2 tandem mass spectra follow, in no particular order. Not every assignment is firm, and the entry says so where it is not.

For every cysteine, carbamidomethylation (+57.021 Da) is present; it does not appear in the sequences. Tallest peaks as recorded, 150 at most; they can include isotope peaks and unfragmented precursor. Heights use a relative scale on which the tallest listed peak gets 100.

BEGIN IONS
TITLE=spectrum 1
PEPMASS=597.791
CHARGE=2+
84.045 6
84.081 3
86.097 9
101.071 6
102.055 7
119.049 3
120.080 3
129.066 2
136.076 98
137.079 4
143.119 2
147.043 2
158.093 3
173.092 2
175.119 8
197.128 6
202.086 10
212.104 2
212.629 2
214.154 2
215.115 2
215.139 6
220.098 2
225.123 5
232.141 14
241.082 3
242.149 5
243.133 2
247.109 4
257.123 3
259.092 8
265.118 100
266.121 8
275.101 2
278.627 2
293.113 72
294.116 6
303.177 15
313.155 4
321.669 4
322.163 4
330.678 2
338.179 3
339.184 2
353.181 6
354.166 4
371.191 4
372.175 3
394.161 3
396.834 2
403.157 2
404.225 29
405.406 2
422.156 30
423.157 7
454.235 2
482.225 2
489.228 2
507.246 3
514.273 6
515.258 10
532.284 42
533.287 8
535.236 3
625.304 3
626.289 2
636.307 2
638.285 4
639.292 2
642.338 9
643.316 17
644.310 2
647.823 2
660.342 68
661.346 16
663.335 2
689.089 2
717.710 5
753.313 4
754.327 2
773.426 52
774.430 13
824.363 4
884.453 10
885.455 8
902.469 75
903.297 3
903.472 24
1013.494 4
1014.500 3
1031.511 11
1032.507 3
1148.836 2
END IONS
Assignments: none
Peptide: no reliable match

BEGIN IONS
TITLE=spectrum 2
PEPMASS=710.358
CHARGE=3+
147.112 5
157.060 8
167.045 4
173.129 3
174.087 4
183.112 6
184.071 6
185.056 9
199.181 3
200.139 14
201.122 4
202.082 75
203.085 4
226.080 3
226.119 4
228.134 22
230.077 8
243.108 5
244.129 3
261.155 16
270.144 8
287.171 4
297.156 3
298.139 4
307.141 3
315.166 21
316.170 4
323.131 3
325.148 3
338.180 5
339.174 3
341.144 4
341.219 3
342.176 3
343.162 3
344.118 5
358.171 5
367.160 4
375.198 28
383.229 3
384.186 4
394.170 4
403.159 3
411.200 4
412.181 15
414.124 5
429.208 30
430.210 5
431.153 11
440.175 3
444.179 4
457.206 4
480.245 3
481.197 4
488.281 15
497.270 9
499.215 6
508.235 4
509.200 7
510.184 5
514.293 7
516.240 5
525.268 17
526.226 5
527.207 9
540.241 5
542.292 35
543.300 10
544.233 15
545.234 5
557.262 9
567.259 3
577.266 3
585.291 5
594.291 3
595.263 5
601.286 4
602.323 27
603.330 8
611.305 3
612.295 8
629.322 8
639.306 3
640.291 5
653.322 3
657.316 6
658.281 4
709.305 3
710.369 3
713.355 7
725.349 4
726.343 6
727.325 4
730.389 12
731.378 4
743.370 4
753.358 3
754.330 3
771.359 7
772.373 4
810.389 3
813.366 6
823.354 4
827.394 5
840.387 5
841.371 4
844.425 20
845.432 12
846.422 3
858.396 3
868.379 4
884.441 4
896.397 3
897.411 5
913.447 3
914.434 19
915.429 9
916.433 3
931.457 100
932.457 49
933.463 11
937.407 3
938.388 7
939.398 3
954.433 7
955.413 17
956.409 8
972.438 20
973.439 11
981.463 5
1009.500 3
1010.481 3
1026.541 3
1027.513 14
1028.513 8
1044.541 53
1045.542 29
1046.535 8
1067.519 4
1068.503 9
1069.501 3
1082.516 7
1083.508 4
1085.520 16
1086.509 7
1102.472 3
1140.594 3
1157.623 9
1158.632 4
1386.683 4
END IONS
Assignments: y8+ 931.457, b2+ 202.082, y9+ 1044.541, y8+ isotope 932.457, b5+ 542.292, b4+ 429.208, y9+ isotope 1045.542, y3+ 375.198, y5+ 602.323, int. NI 228.134, b3+ 315.166, y7+ 844.425, b9+ 972.438, y8-NH3+ 914.434, b5-NH3+ 525.268, b9-NH3+ 955.413, b10+ 1085.520, y2+ 261.155, b4-NH3+ 412.181, y4+ 488.281, y9-NH3+ 1027.513, int. NI-CO 200.139, y6+ 730.389, y7+ isotope 845.432, y8+ 2nd isotope 933.463, int. SNN(+0.98)N 431.153, b9+ isotope 973.439, b5+ isotope 543.300, b2-NH3+ 185.056, b10-NH3+ 1068.503, y8-NH3+ isotope 915.429, y10+ 1157.623, b6-NH3+ 612.295, y9-NH3+ isotope 1028.513, y9+ 2nd isotope 1046.535, y5+ isotope 603.330, b6+ 629.322, b9-NH3+ isotope 956.409, int. NN(+0.98) 230.077, y6-NH3+ 713.355, a5+ 514.293, b10+ isotope 1086.509, b9-H2O+ 954.433, int. IS-H2O 183.112, b2-H2O+ 184.071, b7-NH3+ 726.343, y7-NH3+ 827.394, y3-NH3+ 358.171, y1+ 147.112, b4+ isotope 430.210, b8-H2O+ 840.387, int. NN(+0.98)N 344.118, int. NQ 243.108, b8-NH3+ 841.371, b2+ isotope 203.085, a3+ 287.171, b7+ 743.370, int. SNQN 444.179, b4-H2O+ 411.200, y10+ isotope 1158.632, int. NN(+0.98)NI 457.206, int. IS 201.122, b10-H2O+ 1067.519, a2+ 174.087, y12+ 1386.683, b3+ isotope 316.170, b7-H2O+ 725.349, b3-NH3+ 298.139, int. N(+0.98)NI 343.162, y10-NH3+ 1140.594, int. NIN 342.176, b8+ 858.396, b3-H2O+ 297.156, y8-NH3+ 2nd isotope 916.433, y7+ 2nd isotope 846.422, int. IS-CO 173.129, y8-H2O+ 913.447, b10-NH3+ isotope 1069.501, int. INI 341.219, y2-NH3+ 244.129
Peptide: SNINISNN(+0.98)NILSNQNLNNK (favoured, 65%); else SNINISN(+0.98)NNILSNQNLNNK (outside chance, 20%); else SNINISNNN(+0.98)ILSNQNLNNK (outside chance, 15%)

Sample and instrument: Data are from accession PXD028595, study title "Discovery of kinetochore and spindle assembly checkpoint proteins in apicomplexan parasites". The sample was obtained from Plasmodium berghei anka. Analysis was carried out on Q Exactive HF.